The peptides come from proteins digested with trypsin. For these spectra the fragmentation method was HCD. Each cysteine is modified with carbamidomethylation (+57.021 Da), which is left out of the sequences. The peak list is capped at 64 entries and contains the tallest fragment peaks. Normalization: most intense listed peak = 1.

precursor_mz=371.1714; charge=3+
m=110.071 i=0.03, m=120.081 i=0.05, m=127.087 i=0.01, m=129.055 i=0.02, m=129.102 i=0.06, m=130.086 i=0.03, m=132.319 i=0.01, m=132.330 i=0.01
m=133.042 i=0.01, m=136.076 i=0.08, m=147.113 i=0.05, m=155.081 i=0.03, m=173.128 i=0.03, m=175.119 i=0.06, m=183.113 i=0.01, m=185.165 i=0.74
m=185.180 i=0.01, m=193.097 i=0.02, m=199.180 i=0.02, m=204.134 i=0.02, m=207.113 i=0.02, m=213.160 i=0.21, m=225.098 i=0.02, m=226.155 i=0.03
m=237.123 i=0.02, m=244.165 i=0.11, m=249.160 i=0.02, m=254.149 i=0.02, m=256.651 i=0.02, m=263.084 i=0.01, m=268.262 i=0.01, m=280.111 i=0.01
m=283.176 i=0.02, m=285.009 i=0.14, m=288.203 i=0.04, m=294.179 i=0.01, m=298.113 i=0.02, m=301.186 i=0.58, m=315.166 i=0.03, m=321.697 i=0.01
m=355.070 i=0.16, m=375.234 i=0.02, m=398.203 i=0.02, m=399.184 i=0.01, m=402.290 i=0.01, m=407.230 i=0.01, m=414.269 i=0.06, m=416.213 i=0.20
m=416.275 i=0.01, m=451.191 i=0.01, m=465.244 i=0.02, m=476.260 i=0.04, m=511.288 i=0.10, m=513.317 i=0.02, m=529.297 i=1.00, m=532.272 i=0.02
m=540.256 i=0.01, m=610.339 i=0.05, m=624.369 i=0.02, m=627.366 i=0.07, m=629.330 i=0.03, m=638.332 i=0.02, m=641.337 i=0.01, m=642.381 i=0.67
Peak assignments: 110.071 = H immonium | 120.081 = F immonium | 133.042 = a1+ | 136.076 = Y immonium | 175.119 = y1+ | 256.651 = y4++ | 280.111 = a2+ | 375.234 = y3+ | 641.337 = y5+
Best match: CFYEHLSR
Assignment confidence: 70%
Runners-up: n/a
Apparently also in the isolation window: VLIDGPK/2 at m/z 371.23, with 147.113 = y1+ | 213.160 = b2+ | 244.165 = y2+ | 301.186 = y3+ | 416.213 = y4+ | 529.297 = y5+ | 642.381 = y6+